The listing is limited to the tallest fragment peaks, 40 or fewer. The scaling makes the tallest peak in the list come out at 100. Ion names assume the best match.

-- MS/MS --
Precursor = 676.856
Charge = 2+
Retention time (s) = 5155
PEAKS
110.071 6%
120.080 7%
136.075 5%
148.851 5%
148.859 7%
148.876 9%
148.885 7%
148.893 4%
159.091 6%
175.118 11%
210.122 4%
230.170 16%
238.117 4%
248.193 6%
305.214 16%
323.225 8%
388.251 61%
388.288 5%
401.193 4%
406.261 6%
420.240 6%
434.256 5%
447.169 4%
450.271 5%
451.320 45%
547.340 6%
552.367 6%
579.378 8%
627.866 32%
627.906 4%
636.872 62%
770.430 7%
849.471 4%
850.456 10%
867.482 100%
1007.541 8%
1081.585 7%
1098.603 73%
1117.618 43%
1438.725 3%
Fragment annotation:
mz,ion
175.118,y1 +R
770.430,y7
867.482,y8 +P
401.193,y3-NH3
850.456,y8-NH3
627.866,prec-H3PO4(2+)
450.271,int. PPAAL
159.091,immonium W
305.214,tag ion
Putative IDs: {"(tmtpro)-T(ph)PPAALWGR": "90%"}
Modified residues: a TMTpro tag on the N-terminus and phosphorylation on T1
Backbone bonds with an ion: 3 of 8
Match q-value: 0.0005
Protein: Rho GTPase-activating protein SYDE1 (Syde1, Q9DBZ9)
Protein positions: 259-267
Species: Mus musculus
Observed mass: 1351.697 Da
Residues the ladder does not order: P3-G8

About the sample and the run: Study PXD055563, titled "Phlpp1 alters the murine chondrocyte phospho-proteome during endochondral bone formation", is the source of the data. Species of origin: Mus musculus. Sample details: material: chondrocytes; extract: phosphopeptide enriched (Fe-NTA); fraction: 12. Digestion of the proteins employed trypsin. The instrument used was Orbitrap Fusion Lumos.